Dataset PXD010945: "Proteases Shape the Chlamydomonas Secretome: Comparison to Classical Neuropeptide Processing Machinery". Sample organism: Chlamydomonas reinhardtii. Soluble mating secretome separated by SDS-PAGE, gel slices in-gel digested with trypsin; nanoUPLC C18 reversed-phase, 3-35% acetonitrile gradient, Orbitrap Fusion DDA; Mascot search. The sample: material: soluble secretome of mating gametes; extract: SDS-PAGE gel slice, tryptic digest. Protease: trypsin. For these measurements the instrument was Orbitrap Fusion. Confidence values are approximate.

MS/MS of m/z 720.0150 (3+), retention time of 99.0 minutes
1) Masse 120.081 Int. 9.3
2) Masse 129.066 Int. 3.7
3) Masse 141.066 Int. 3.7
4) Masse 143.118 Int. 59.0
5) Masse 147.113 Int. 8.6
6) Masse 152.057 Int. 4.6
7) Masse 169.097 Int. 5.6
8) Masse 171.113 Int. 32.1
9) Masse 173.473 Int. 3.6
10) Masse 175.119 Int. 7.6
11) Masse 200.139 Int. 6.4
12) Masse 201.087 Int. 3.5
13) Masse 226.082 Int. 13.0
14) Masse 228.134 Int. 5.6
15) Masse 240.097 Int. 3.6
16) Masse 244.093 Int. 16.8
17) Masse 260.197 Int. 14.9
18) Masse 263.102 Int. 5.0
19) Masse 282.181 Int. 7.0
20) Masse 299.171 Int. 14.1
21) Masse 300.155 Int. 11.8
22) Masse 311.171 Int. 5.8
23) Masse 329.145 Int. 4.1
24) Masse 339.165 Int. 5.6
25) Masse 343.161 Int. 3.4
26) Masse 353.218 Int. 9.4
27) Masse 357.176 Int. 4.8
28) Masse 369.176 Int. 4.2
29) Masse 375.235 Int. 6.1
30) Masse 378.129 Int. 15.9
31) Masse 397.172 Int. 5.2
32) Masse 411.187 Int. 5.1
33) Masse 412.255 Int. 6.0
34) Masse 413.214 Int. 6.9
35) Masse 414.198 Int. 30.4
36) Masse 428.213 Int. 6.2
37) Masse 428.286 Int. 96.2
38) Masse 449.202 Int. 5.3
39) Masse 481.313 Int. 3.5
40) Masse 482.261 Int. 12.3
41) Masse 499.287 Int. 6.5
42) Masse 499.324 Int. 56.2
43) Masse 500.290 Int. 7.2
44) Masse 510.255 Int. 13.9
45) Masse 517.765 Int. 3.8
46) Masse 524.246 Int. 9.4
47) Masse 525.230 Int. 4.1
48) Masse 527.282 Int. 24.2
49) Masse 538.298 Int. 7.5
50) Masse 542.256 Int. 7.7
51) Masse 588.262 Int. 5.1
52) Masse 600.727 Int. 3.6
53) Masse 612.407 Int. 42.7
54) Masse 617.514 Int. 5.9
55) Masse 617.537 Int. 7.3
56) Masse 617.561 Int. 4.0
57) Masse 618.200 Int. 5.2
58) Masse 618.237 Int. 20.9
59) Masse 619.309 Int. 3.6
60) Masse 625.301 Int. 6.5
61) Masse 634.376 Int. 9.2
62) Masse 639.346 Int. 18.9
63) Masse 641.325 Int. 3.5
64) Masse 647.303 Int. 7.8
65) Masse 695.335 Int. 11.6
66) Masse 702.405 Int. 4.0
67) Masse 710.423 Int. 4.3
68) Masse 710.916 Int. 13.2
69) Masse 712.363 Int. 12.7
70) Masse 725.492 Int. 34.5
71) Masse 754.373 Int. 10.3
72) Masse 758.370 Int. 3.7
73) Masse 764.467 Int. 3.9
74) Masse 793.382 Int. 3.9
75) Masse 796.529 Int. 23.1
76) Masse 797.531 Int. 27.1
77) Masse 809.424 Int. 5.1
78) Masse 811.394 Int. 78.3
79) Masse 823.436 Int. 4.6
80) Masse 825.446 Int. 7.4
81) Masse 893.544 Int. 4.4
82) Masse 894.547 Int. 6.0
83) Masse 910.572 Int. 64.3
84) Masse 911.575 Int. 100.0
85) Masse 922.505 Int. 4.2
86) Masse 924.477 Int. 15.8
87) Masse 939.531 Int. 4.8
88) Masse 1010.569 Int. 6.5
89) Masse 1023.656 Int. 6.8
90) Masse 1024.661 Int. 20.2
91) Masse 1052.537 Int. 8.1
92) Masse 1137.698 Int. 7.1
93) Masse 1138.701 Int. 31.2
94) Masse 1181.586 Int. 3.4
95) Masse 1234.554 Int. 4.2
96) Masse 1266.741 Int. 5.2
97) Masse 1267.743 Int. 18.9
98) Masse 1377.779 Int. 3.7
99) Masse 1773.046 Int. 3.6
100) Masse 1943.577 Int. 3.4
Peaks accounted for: 811.394 -> y7 | 639.346 -> y5 | 378.129 -> b3 | 924.477 -> y8 | 754.373 -> y6 | 120.081 -> immonium F | 1052.537 -> y9 | 647.303 -> b6 | 175.119 -> y1 | 538.298 -> y4 | 375.235 -> y3 | 311.171 -> y5-H2O 2+ | 263.102 -> b2 | 1234.554 -> b12 | 369.176 -> y6-NH3 2+ | 793.382 -> y7-H2O | 517.765 -> y9-H2O 2+ | 619.309 -> a6 | 1181.586 -> y10
ID: FDDVGLSATAEQLGDTYTVR
Conf.: 99%
Molecular formula: C93H144N24O35 | Monoisotopic mass: 2157.0226 Da | Mass error: +0.3 ppm | Bonds covered: 12 of 19 | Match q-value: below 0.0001 | Protein: Uncharacterized protein (CHLRE_07g332300v5, A0A2K3DJX6) | Organism: Chlamydomonas reinhardtii | Neutral mass: 2157.023 Da | Residues the ladder does not order: F1-D2, V4-L6, S7-A10, T18-V19